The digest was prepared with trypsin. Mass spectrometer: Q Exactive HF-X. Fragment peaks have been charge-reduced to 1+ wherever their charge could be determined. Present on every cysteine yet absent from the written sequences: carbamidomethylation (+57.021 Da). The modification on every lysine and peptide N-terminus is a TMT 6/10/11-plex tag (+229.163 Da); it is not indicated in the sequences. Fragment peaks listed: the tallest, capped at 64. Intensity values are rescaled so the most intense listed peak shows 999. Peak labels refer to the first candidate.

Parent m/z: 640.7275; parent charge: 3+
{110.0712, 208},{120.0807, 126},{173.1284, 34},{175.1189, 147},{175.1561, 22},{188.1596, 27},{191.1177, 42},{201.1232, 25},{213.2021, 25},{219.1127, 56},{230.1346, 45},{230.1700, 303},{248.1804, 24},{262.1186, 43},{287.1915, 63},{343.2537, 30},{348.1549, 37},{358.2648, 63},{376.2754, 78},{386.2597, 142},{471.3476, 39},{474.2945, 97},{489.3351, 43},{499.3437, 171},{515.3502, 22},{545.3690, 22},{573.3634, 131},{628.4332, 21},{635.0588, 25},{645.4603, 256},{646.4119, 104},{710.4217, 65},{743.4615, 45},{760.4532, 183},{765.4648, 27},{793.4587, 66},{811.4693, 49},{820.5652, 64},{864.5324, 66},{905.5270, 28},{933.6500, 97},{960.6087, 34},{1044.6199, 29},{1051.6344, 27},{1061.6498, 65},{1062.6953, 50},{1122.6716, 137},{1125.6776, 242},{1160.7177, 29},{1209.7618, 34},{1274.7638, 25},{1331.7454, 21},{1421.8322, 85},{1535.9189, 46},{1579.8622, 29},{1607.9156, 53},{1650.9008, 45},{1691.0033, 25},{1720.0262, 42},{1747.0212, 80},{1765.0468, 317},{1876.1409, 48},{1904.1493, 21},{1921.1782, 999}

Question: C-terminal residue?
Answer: R = arginine.

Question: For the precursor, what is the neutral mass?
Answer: With 1.00728 as the proton mass, (m/z − 1.00728) × 3 = 1919.161 Da.

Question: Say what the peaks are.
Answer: 230.1700 is cleaved tag, 645.4603 is y3, 760.4532 is b5, 499.3437 is b3, 175.1189 is y1, 386.2597 is b2, 120.0807 is immonium F, 646.4119 is b4, 1421.8322 is y10, 864.5324 is b12-H2O++, 1061.6498 is y7, 287.1915 is b1, 358.2648 is a2, 743.4615 is y4-NH3, 471.3476 is a3, 960.6087 is y6, 1044.6199 is y7-NH3, 1160.7177 is y8, 1274.7638 is y9, 515.3502 is y2-NH3, 628.4332 is y3-NH3

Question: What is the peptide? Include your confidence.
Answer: GVIFNVTTVDLKR
Est. probability: 0.99

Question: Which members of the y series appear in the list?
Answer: y1, y3, y6, y7, y8, y9 and y10.

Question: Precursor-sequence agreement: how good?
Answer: Theoretical m/z = 640.7276, thus error = -0.2 ppm.

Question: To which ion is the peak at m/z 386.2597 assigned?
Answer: m/z 386.2597 is labelled b2, which refers to the first 2 residues (GV), charge 1+.